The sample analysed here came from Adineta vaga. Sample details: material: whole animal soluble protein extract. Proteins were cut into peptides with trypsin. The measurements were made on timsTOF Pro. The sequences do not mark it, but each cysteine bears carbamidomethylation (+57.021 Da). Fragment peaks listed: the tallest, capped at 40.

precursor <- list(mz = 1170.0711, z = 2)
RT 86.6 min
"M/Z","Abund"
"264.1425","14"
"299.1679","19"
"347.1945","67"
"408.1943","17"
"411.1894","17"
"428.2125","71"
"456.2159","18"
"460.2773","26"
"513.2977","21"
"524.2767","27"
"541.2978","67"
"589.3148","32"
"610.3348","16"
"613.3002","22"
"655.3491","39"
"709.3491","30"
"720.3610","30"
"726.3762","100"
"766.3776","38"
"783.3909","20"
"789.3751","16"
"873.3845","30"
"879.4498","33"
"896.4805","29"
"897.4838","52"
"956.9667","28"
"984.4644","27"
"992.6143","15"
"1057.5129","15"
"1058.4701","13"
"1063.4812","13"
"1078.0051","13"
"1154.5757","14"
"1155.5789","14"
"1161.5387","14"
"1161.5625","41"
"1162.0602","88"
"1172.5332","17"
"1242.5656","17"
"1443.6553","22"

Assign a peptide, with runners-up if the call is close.
ALNEINAGICEGLTYMEIAQ(+0.98)K
Assignment confidence: 0.95

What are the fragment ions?
347.1945: y3; 460.2773: y4; 589.3148: y5; 720.3610: y6; 984.4644: y8; 1154.5757: y10; 1443.6553: y12; 1078.0051: y19++; 299.1679: b3; 428.2125: b4; 541.2978: b5; 655.3491: b6; 726.3762: b7; 783.3909: b8; 896.4805: b9; 1242.5656: b12; 411.1894: b4-NH3; 524.2767: b5-NH3; 709.3491: b7-NH3; 766.3776: b8-NH3; 879.4498: b9-NH3; 1161.5625: prec-NH3++; 1155.5789: y10 iso1; 1162.0602: prec-NH3++ iso1

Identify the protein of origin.
6-phosphofructo-2-kinase domain-containing protein (EDS130_LOCUS26408, A0A814XV53, Adineta ricciae), residues 322 to 342 (not unique: other genes encoding it, 2).